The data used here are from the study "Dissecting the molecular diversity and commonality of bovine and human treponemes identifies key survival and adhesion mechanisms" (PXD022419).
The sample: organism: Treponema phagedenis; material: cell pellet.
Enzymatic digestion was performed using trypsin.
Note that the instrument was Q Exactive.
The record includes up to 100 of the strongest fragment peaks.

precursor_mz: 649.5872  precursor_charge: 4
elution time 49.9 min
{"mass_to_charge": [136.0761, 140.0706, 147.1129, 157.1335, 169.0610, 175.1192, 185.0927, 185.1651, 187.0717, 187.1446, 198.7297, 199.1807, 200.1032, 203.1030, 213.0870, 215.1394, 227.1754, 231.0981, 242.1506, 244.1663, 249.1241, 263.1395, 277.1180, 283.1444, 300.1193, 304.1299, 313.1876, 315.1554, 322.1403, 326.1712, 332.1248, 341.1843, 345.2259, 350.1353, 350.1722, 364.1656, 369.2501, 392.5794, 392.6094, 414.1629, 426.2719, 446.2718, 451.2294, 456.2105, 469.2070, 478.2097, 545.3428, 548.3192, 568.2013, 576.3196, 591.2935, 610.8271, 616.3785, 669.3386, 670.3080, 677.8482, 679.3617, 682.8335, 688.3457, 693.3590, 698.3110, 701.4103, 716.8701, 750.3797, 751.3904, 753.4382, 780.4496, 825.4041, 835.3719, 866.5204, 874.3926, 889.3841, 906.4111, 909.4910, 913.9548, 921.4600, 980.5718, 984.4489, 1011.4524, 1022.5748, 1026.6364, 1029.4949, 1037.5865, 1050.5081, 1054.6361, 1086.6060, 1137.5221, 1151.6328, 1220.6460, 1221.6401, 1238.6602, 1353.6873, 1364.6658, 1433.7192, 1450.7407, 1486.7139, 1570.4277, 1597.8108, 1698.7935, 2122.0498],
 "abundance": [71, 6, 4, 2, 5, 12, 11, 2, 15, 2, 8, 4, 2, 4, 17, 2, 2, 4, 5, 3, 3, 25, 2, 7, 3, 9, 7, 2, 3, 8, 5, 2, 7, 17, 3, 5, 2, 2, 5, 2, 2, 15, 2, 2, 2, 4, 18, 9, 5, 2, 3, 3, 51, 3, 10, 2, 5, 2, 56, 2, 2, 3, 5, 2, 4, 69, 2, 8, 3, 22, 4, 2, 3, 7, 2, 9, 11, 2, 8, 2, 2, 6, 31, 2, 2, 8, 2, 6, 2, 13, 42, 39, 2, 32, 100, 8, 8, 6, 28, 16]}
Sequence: ETIIQAIKPDKDVDGFHPLNC[Carbamidomethyl]GK, probability 99%
Bonds covered: 12 of 22
Measured neutral mass: 2594.320 Da
Order taken from the database: E1-T2, I4-I7, P9-D10, K11-D14, G15-F16, C21-G22
Ion assignments: 147.1129 y1 | 203.1030 a2 | 213.0870 b2-H2O | 231.0981 b2 | 326.1712 b3-H2O | 364.1656 y3 | 478.2097 y4 | 591.2935 y5 | 688.3457 y6 | 751.3904 y20^3 | 825.4041 y7 | 913.9548 y16^2 | 1029.4949 y9 | 1486.7139 y13 | 1698.7935 y15 | 2122.0498 y19-NH3
Probably mixed in: EGYFPDSNGNLHAVTGLR [z=3] - 175.1192 y1 | 187.0717 b2 | 345.2259 y3 | 350.1353 b3 | 446.2718 y4 | 545.3428 y5 | 616.3785 y6 | 753.4382 y7 | 866.5204 y8 | 980.5718 y9 | 1037.5865 y10 | 1151.6328 y11 | 1238.6602 y12 | 1353.6873 y13 | 1450.7407 y14 | 1597.8108 y15